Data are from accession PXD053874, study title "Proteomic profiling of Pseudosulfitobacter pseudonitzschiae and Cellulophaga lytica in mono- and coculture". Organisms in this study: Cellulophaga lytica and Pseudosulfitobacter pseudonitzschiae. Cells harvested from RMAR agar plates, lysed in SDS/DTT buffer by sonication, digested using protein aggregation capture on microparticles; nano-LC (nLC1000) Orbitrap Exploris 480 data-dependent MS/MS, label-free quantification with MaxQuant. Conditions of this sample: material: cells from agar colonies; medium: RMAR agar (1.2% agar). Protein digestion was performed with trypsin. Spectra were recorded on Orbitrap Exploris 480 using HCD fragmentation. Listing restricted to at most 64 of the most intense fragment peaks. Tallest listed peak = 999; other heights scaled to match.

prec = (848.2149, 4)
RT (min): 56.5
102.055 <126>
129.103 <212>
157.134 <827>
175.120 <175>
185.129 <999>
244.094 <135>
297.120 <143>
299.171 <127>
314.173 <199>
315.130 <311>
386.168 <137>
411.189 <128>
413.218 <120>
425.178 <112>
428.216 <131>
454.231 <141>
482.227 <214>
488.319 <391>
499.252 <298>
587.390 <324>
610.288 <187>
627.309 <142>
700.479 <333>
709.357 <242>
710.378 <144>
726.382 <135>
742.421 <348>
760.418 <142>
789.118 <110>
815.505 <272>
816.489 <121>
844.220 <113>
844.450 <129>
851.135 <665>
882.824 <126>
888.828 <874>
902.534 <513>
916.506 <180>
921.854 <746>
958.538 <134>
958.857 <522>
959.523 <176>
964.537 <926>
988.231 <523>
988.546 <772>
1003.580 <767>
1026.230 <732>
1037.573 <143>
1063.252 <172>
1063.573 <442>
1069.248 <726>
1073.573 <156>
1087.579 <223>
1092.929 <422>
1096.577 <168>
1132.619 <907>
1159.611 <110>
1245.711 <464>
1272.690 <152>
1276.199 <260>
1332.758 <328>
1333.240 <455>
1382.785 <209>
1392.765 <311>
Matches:
1. LAENAQVLGELFREELGKFIETSDLVTLVR (99%)
Modified residues: none
Elemental formula: C152H249N39O48
Calculated monoisotopic mass: 3388.8242 Da
Precursor mass error: +1.8 ppm
Explained intensity: 69%
Bond coverage: 19 of 29
From protein: ornithine aminotransferase (Celly_0230, F0RH27)
Protein positions: 327-356
Organism: Cellulophaga lytica
Order taken from the database: G9-E10, L11-K18, T27-V29
Assignments: y(1) = 175.120, y(4) = 488.319, y(5) = 587.390, y(6) = 700.479, y(7) = 815.505, y(8) = 902.534, y(9) = 1003.580, y(10) = 1132.619, y(11) = 1245.711, y(12) = 1392.765, y(20)^3 = 789.118, y(22)^2 = 1276.199, y(22)^3 = 851.135, y(23)^3 = 888.828, y(24)^3 = 921.854, y(25)^3 = 964.537, y(27)^3 = 1026.230, y(28)^3 = 1069.248, y(29)^3 = 1092.929, b(2) = 185.129, b(3) = 314.173, b(4) = 428.216, b(5) = 499.252, b(6) = 627.309, b(7) = 726.382, b(4)-17 = 411.189, b(5)-17 = 482.227, b(6)-17 = 610.288, b(7)-17 = 709.357, a(2) = 157.134, internal-EN = 244.094, internal-AEN-18 = 297.120, internal-AQV = 299.171, internal-AEN = 315.130, internal-AENA = 386.168, internal-NAQV = 413.218, Imm-E = 102.055